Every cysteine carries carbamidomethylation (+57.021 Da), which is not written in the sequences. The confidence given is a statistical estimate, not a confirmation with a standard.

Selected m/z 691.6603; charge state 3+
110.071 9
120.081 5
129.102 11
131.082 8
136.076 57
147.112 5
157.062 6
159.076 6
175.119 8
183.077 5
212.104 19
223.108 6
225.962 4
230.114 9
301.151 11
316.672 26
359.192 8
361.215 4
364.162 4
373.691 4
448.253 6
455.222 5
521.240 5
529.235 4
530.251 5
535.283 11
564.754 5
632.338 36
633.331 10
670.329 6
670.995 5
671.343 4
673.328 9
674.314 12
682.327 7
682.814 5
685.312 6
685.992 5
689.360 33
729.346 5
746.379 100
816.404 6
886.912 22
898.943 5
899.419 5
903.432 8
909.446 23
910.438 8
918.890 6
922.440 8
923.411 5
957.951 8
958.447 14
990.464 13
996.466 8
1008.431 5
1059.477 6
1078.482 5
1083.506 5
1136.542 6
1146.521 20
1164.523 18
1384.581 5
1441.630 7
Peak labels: 175.119 -> y1 +R; 361.215 -> y3 +VS; 448.253 -> y4 +S; 535.283 -> y5 +S; 632.338 -> y6 +P; 316.672 -> y6(2+); 689.360 -> y7 +G; 746.379 -> y8 +G; 373.691 -> y8(2+); 909.446 -> y9 +Y; 455.222 -> y9(2+); 996.466 -> y10 +S; 1083.506 -> y11 +S; 886.912 -> y17(2+); 922.440 -> y18(2+) +A; 957.951 -> y19(2+) +A; 159.076 -> b2 +AS; 230.114 -> b3 +A; 301.151 -> b4 +A; 816.404 -> b8; 903.432 -> b9 +S; 990.464 -> b10 +S; 1164.523 -> b12 +SS; 1441.630 -> b15 +YGG; 671.343 -> y7-18; 729.346 -> y8-17; 212.104 -> b3-18; 1059.477 -> b11-18; 530.251 -> b11-18(2+); 1146.521 -> b12-18; 131.082 -> a2; 685.992 -> prec-17(3+); 120.081 -> immonium F; 136.076 -> immonium Y; 958.447 -> y19(2+) isotope
Call: ASAAPRN[Deamidated]FSSSSYGGPSSVSR (0.95)
Chemical formula: C86H133N27O33 | Calculated mass: 2071.9559 Da | Precursor error: +1.5 ppm | Observed mass: 2071.959 Da

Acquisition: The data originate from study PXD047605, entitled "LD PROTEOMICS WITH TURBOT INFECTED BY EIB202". Source organism: Scophthalmus maximus. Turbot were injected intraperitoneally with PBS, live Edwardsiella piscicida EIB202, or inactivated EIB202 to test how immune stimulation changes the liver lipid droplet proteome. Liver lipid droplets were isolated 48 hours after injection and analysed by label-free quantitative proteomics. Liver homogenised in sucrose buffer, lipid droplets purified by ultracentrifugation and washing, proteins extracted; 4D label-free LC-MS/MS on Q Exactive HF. Recorded for this sample: material: liver lipid droplets; time: 48 hours post-injection; treatment: PBS injection (control). The enzyme used for digestion was trypsin. Instrument: Q Exactive HF; fragmentation: HCD.